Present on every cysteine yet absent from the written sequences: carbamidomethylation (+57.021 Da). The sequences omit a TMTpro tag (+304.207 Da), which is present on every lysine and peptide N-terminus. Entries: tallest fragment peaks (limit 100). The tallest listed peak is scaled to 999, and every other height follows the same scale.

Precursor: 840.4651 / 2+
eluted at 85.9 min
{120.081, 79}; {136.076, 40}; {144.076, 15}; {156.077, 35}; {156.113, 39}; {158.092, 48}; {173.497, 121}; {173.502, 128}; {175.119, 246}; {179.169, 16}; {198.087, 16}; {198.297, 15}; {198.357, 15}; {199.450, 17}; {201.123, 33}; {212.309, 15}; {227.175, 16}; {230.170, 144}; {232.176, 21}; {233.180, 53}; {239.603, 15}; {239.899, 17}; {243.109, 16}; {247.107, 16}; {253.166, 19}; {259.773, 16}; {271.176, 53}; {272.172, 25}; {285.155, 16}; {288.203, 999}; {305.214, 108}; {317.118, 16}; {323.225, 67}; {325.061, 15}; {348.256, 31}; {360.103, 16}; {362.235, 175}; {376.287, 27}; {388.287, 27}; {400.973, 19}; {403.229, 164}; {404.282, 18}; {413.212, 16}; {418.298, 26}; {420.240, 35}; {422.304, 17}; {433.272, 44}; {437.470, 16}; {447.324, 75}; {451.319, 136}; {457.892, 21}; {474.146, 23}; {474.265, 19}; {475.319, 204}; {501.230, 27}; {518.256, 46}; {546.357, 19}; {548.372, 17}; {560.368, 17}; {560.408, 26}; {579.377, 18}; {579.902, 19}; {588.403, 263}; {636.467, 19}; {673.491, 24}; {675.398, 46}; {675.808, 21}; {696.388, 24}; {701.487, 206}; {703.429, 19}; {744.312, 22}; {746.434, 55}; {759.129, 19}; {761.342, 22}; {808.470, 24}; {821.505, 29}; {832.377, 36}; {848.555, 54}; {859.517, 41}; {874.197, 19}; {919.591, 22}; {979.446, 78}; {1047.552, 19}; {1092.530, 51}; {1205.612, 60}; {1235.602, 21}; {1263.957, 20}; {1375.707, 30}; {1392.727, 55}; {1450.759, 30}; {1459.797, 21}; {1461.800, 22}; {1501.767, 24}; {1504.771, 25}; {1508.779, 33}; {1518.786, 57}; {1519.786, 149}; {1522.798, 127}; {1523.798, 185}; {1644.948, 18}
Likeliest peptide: GIIIFANEDDIR
Certainty: almost certain
Mods: only the fixed ones
Precursor mass error: -3.5 ppm
Explained intensity: 56%
Cleavages seen: 10 of 11
Observed mass: 1678.916 Da
Residues the ladder does not order: N7-E8
Peaks accounted for:
120.081	Imm-F
158.092	y1-NH3
175.119	y1
227.175	internal II
271.176	y2-NH3
288.203	y2
305.214	cleaved tag
360.103	internal EDD
362.235	b1
403.229	y3
447.324	a2
474.146	internal NEDD
475.319	b2
501.230	y4-NH3
518.256	y4
560.408	a3
588.403	b3
673.491	a4
701.487	b4
744.312	y6-NH3
761.342	y6
832.377	y7
848.555	b5
919.591	b6
979.446	y8
1092.530	y9
1205.612	y10
1375.707	b10-NH3
1392.727	b10

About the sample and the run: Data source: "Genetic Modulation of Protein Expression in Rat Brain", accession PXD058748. Taxon: Rattus norvegicus. Recorded for this sample: material: whole brain. Proteins were subjected to digestion with trypsin. MS instrument: Orbitrap Fusion | fragmentation: HCD.